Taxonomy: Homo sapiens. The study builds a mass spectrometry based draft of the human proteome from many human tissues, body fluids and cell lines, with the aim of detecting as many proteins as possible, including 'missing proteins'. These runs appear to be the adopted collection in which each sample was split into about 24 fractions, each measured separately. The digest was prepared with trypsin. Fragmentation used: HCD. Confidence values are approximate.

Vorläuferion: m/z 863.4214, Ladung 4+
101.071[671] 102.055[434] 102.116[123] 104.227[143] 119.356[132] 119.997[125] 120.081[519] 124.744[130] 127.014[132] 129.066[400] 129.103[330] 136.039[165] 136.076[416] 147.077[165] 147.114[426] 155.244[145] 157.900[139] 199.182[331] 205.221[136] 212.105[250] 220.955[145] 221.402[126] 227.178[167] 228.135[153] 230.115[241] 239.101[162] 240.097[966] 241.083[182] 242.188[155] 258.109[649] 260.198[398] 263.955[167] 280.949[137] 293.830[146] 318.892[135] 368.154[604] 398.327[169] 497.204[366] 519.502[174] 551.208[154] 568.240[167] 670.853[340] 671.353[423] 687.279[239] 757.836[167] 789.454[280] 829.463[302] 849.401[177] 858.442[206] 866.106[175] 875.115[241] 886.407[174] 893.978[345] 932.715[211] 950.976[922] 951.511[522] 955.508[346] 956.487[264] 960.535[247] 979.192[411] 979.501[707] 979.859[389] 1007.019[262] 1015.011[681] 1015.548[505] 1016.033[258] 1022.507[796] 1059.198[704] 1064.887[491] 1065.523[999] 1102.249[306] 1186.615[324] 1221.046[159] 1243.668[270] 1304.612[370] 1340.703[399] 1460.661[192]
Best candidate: EQQEAIEHIDEVQNEIDRLNEQASEEILK via the M+1 peak, uncertain, 60%
Peak annotations: Q immonium at 101.071, a1 at 102.055, y1-H2O at 129.103, y1 at 147.114, a2 at 230.115, b2-H2O at 240.097, b2-NH3 at 241.083, y2-H2O at 242.188, b2 at 258.109, y2 at 260.198, b3-H2O at 368.154, b4-H2O at 497.204, b5-H2O at 568.240, y15++ at 893.978, y16++ at 950.976, y17++ at 1015.011